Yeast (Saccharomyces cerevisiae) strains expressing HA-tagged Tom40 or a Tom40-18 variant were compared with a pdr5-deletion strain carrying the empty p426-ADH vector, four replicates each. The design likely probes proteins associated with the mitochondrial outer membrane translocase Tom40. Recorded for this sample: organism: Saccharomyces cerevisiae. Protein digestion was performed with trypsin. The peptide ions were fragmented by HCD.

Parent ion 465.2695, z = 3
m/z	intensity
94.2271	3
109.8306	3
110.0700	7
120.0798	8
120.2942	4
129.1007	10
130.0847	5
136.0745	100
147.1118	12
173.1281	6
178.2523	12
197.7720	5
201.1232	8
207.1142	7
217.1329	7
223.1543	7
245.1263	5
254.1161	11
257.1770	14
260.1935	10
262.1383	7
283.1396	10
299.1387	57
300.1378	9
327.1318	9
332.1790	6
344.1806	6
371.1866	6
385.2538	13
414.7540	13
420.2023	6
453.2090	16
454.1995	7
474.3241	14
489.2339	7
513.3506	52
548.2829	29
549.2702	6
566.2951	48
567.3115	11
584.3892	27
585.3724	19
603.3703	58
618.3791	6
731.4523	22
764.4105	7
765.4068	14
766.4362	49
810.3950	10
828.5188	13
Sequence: HLDSLPFAPLRK, very strong, 99%
Mods: none
Mass error: -0.8 ppm
Share of listed intensity explained: 36%
Observed mass: 1392.787 Da
Residues whose order the peaks leave open: H1-S4, P9-R11
Peak annotations: 110.0700 Imm-H, 120.0798 Imm-F, 129.1007 y(1)-H2O+, 130.0847 y(1)-NH3+, 147.1118 y(1)+, 223.1543 a(2)+, 257.1770 y(4)++, 332.1790 b(6)++, 414.7540 y(7)++, 453.2090 b(4)+, 513.3506 y(4)+, 548.2829 b(5)-H2O+, 566.2951 b(5)+, 584.3892 y(5)+, 731.4523 y(6)+, 828.5188 y(7)+